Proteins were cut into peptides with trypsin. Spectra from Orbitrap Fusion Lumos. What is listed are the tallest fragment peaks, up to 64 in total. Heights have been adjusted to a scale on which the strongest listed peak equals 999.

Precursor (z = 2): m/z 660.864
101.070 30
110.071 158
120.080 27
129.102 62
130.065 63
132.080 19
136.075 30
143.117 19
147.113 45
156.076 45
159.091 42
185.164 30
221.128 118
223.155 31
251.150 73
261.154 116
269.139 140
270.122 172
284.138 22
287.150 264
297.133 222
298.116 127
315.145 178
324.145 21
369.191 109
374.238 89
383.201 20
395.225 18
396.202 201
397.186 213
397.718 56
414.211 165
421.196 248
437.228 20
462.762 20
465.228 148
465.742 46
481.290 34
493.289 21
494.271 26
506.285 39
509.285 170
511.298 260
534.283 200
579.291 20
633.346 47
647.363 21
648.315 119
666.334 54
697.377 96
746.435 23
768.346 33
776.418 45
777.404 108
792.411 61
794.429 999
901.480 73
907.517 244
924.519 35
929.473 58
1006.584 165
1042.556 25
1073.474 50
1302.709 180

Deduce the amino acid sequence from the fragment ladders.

From precursor m/z 660.864 and charge 2+, the neutral mass comes to 1319.713 Da.

Starting from water plus a proton (19.018), the y series reads from the C-terminus:
y1 147.113: +128.095 = K
y2 261.154: +114.041 = N
y3 374.238: +113.084 = L/I
y4 511.298: +137.060 = H
y5 697.377: +186.079 = W
y6 794.429: +97.052 = P
y7 907.517: +113.088 = L/I
y8 1006.584: +99.067 = V
Interval from the last y ion to the full peptide (MH+): 314.14 = possibly Q + W (order not shown)

b ions read from the N-terminal end; the starting point is a proton (1.007):
b2 315.145: +314.138 = possibly Q + W (order not shown)
b3 414.211: +99.066 = V

Sequence with mass gaps: (314.138 Da)VLPWHLNK. Each L may be isoleucine.

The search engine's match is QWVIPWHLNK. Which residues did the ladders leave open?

314.138 = QW (calculated 314.138)
Calculated mass 1319.714 Da; observed 1319.713 Da.

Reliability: high
Peak annotations: 101.07 is a_1 | 110.07 is immonium H | 129.10 is y_1-H2O | 147.11 is y_1 | 159.09 is immonium W | 223.16 is int HL-CO | 251.15 is int HL | 261.15 is y_2 | 284.14 is int PW | 287.15 is a_2 | 297.13 is b_2-H2O | 298.12 is b_2-NH3 | 315.15 is b_2 | 324.15 is int WH | 374.24 is y_3 | 396.20 is b_3-H2O | 397.19 is b_3-NH3 | 397.72 is y_6++ | 414.21 is b_3 | 421.20 is int PWH | 437.23 is int WHL | 493.29 is y_4-H2O | 494.27 is y_4-NH3 | 509.29 is b_4-H2O | 511.30 is y_4 | 534.28 is int IPWH | 579.29 is b_9-NH3++ | 697.38 is y_5 | 777.40 is y_6-NH3 | 792.41 is b_6-H2O | 794.43 is y_6 | 907.52 is y_7 | 929.47 is b_7-H2O | 1006.58 is y_8 | 1042.56 is b_8-H2O